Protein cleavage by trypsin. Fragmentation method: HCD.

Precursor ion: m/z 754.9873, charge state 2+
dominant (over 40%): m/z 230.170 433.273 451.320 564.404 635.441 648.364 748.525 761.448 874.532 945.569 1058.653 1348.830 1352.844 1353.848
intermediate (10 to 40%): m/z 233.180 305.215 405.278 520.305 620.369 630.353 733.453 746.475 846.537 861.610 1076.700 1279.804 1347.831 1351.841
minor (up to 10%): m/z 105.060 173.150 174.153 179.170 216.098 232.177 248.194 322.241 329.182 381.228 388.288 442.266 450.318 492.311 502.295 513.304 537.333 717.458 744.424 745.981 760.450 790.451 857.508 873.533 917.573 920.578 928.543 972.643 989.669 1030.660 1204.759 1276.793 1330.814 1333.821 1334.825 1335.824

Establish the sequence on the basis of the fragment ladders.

The precursor is at m/z 754.9873, its charge is 2+, and its neutral mass is 1507.960 Da.

y series, read from the C-terminus, starting from water plus a proton (19.018):
y1 451.320: +432.302 = K(+304.21)
y2 564.404: +113.084 = L/I
y3 635.441: +71.037 = A
y4 748.525: +113.084 = L/I
y5 861.610: +113.085 = L/I
y6 989.669: +128.059 = Q
y7 1076.700: +87.031 = S
Whole peptide (MH+) minus the last y ion: 432.27 = Q with the terminal +304.21

b ions read from the N-terminal end; the starting point is a proton (1.007):
b1 433.273: +432.266 = Q with the terminal +304.21
b2 520.305: +87.032 = S
b3 648.364: +128.059 = Q
b4 761.448: +113.084 = L/I
b5 874.532: +113.084 = L/I
b6 945.569: +71.037 = A
b7 1058.653: +113.084 = L/I
MH+ - H2O - last b ion: 432.30 = K(+304.21)

Record: peptide [+304.2071]-QSQLLALK[+304.2071], matched; mass 1507.958 Da, calculated. The masses do not tell L from I, so that choice is not read from the ladders.

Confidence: 99%
Explained peaks: 874.532 b(5) | 761.448 b(4) | 451.320 y(1) | 945.569 b(6) | 635.441 y(3) | 648.364 b(3) | 433.273 b(1) | 564.404 y(2) | 748.525 y(4) | 1058.653 b(7) | 305.215 tag ion | 1076.700 y(7) | 520.305 b(2) | 861.610 y(5) | 733.453 a(4) | 405.278 a(1) | 620.369 a(3) | 746.475 parent-NH3++ | 846.537 a(5) | 630.353 b(3)-H2O | 745.981 parent-H2O++ | 329.182 internal SQL | 989.669 y(6) | 216.098 internal SQ | 492.311 a(2) | 917.573 a(6) | 857.508 b(5)-NH3 | 972.643 y(6)-NH3 | 442.266 internal SQLL | 928.543 b(6)-NH3 | 502.295 b(2)-H2O | 1030.660 a(7) | 744.424 b(4)-NH3